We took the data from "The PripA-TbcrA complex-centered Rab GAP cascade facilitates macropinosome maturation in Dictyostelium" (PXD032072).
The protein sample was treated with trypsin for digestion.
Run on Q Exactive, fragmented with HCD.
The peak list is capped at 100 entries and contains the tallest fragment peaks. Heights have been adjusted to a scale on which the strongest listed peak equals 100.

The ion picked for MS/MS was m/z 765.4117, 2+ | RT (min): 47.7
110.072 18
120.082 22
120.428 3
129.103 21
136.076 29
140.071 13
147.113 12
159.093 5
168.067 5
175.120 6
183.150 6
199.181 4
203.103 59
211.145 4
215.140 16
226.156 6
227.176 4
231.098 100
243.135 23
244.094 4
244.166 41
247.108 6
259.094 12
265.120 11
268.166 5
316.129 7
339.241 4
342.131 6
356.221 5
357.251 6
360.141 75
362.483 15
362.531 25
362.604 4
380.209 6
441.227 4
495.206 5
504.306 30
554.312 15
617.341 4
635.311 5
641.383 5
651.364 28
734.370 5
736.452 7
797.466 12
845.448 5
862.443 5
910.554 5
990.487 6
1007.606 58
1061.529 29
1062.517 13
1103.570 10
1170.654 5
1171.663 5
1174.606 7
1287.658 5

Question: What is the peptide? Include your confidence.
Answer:
- TEEYPLGVHFLPK | very high

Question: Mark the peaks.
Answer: 110.072 (immonium H), 120.082 (immonium F), 129.103 (y1-H2O), 136.076 (immonium Y), 147.113 (y1), 183.150 (int(PL-CO)), 203.103 (a2), 211.145 (int(PL)), 226.156 (y2-H2O), 231.098 (b2), 244.166 (y2), 259.094 (int(EE)), 268.166 (int(PLG)), 339.241 (y3-H2O), 342.131 (b3-H2O), 357.251 (y3), 360.141 (b3), 441.227 (int(GVHF)), 504.306 (y9++), 641.383 (y5), 651.364 (int(PLGVHF)), 797.466 (y7), 910.554 (y8), 1007.606 (y9)

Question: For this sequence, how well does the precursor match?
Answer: Compared with the calculated m/z (765.4036), the error amounts to +10.6 ppm.

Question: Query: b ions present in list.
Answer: b2 and b3.